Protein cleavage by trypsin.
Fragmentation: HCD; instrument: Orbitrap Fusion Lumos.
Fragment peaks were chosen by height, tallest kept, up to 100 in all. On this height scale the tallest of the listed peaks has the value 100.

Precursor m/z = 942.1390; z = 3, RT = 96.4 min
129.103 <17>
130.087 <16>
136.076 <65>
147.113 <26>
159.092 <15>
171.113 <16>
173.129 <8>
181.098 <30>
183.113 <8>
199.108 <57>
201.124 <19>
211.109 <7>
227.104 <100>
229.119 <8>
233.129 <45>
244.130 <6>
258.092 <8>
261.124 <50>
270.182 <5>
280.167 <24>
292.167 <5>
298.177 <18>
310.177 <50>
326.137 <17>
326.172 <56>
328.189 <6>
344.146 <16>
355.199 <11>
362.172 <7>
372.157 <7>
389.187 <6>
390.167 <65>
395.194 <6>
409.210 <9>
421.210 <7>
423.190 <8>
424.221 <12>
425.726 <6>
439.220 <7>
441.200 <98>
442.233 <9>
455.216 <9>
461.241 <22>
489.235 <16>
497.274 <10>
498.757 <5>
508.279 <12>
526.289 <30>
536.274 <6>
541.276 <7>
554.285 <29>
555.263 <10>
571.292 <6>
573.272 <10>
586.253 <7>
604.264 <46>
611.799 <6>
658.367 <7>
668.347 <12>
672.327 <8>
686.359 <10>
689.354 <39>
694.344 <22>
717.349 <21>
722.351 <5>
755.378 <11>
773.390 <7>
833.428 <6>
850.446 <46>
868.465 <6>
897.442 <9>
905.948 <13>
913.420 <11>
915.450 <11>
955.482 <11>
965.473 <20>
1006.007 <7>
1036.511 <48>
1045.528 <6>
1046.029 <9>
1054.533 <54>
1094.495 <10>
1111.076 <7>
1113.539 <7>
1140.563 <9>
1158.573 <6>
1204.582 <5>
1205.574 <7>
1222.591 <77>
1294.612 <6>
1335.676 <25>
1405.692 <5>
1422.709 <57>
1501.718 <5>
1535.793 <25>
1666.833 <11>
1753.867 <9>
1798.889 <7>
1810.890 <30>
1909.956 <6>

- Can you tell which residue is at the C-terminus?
  Lysine, symbol K.

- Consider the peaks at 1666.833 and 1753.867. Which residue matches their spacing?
  Difference 87.034, in line with serine (S) (residue mass 87.032).

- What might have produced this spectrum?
  YPEVDLPTVGSMLSIWADRPSAEYK 0.99

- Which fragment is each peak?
  227.104 = internal-PE, 441.200 = internal-PEVD, 1222.591 = y10, 390.167 = b3, 136.076 = imm. Y, 1422.709 = y12, 199.108 = internal-PT, 326.172 = internal-PEV, 1054.533 = y19^2, 310.177 = y2, 261.124 = b2, 1036.511 = y9, 604.264 = b5, 850.446 = y7, 233.129 = a2, 689.354 = a6, 181.098 = internal-PT-H2O, 1810.890 = y16, 554.285 = internal-PEVDL, 147.113 = y1, 1535.793 = y13, 1335.676 = y11, 280.167 = internal-PTV-H2O, 694.344 = y6, 461.241 = a4, 717.349 = b6, 965.473 = y8, 201.124 = internal-TV, 298.177 = internal-PTV, 326.137 = internal-EVD-H2O, 129.103 = y1-H2O, 130.087 = y1-NH3, 171.113 = internal-PT-CO, 344.146 = internal-EVD, 489.235 = b4, 159.092 = imm. W, 905.948 = y16^2, 668.347 = y11^2, 355.199 = internal-PTVG, 955.482 = y17^2, 1666.833 = y14, 915.450 = b8, 573.272 = internal-PTVGSM, 1140.563 = b11-H2O, 1046.029 = y19-NH3^2, 442.233 = internal-PTVGS, 1753.867 = y15, 897.442 = b8-H2O, 173.129 = internal-TV-CO, 183.113 = internal-TV-H2O, 229.119 = internal-EV, 1205.574 = y10-NH3, 372.157 = b3-H2O, 1006.007 = y18^2, 211.109 = y3-H2O^2, 439.220 = y3, 586.253 = b5-H2O, 1111.076 = y20^2, 362.172 = a3, 421.210 = y3-H2O, 389.187 = internal-GSML, 425.726 = y7^2, 1045.528 = y19-H2O^2, 611.799 = y10^2, 244.130 = internal-VGS, 1909.956 = y17, 328.189 = internal-VDL, 1158.573 = b11, 1405.692 = y12-NH3, 292.167 = y2-H2O, 1204.582 = y10-H2O

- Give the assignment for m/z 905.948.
  What appears at m/z 905.948 is y16^2, namely the last 16 residues (GSMLSIWADRPSAEYK), charge 2+.

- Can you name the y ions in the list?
  y1, y2, y3, y6, y7, y8, y9, y10, y11, y12, y13, y14, y15, y16, y17, y18, y19 and y20.

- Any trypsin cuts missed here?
  There are none.